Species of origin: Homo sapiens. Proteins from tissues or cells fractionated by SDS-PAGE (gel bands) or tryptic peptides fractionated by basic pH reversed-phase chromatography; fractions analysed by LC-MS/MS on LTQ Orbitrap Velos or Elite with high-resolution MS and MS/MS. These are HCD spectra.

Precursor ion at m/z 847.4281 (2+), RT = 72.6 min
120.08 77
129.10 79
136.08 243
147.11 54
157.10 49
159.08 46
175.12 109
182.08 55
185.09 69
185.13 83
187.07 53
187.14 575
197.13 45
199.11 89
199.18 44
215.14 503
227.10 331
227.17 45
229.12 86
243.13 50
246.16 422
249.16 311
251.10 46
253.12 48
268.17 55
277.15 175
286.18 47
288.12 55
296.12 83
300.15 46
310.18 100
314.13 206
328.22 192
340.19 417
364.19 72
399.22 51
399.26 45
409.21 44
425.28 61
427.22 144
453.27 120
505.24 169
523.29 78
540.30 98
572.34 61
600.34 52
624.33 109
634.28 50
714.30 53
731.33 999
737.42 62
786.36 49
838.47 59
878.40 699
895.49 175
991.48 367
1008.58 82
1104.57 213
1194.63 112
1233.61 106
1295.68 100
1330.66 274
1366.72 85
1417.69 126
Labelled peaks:
- y1, 175.12
- y2, 246.16
- y5, 505.24
- y6, 634.28
- y7, 731.33
- y8, 878.40
- y9, 991.48
- y10, 1104.57
- y11, 1233.61
- y12, 1330.66
- y13, 1417.69
- b2, 277.15
- b3, 364.19
- y7-NH3, 714.30
- a2, 249.16
- internal SP-CO, 157.10
- internal EG-CO, 159.08
- internal SP, 185.09
- internal EG, 187.07
- internal PE-CO, 199.11
- internal LL-CO, 199.18
- internal EL-CO, 215.14
- internal PE, 227.10
- internal LL, 227.17
- internal EL, 243.13
- internal YS, 251.10
- internal SPE-H2O, 296.12
- internal SPE, 314.13
- internal PEL, 340.19
- internal SPEL, 427.22
- internal PELL, 453.27
- internal PELLF, 600.34
- immonium F, 120.08
- immonium Y, 136.08
Hits:
- LYSPELLFPEGSDAR: 99%
Mods: none | Formula: C77H116N18O25 | Calculated monoisotopic mass: 1692.8359 Da | Precursor error: +3.4 ppm | Intensity explained: 71% | Protein match: Inositol 1,4,5-trisphosphate-gated calcium channel ITPR2 (ITPR2, Q14571) | Taxon: Homo sapiens | Measured neutral mass: 1692.842 Da | Stretches of unproven order: L1-Y2, G11-D13